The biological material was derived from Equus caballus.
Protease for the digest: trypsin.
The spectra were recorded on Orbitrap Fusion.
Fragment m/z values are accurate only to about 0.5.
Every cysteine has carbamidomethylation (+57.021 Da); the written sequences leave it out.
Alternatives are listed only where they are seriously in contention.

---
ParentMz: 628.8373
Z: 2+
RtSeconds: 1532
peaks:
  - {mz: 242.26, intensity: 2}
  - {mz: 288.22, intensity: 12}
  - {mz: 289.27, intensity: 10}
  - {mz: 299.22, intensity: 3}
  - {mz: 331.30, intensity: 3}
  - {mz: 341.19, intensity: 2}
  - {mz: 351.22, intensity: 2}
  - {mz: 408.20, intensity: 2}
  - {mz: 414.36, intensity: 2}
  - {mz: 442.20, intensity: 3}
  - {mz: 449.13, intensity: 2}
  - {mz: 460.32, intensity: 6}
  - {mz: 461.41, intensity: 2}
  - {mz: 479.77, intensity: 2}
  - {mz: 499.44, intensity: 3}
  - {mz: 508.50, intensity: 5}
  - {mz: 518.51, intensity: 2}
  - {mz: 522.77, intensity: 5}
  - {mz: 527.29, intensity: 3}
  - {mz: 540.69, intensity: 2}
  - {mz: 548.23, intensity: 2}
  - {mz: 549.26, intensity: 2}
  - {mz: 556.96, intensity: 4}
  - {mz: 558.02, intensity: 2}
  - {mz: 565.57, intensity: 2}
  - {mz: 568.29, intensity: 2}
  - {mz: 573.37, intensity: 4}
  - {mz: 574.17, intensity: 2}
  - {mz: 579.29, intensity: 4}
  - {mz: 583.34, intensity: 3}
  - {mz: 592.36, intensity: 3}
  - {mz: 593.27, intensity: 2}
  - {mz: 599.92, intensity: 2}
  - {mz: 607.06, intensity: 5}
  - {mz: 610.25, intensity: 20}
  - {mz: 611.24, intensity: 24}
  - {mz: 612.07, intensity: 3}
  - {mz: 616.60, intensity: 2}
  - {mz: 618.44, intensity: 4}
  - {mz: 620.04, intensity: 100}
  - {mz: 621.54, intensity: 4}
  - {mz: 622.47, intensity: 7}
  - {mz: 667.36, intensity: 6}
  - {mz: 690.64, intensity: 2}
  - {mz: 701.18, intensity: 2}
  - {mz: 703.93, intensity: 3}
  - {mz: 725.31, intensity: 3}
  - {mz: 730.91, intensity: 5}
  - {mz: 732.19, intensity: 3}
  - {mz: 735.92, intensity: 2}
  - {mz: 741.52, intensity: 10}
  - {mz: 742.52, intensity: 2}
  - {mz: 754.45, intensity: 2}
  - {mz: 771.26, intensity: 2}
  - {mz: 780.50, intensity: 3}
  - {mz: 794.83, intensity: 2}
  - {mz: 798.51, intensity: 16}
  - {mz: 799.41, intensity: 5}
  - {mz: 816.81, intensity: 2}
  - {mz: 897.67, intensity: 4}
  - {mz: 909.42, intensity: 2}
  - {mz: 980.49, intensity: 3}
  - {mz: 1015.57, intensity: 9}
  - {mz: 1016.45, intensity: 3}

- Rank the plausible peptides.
  QLGCGPALEALK - 0.99

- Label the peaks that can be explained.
  299.22 (b3+), 331.30 (y3+), 460.32 (y4+), 461.41 (y4+ M+1), 573.37 (y5+), 620.04 (precursor-H2O++), 667.36 (b7-NH3+), 741.52 (y7+), 742.52 (y7+ M+1), 798.51 (y8+), 799.41 (y8+ M+1), 909.42 (b9-NH3+), 980.49 (b10-NH3+), 1015.57 (y10+), 1016.45 (y10+ M+1)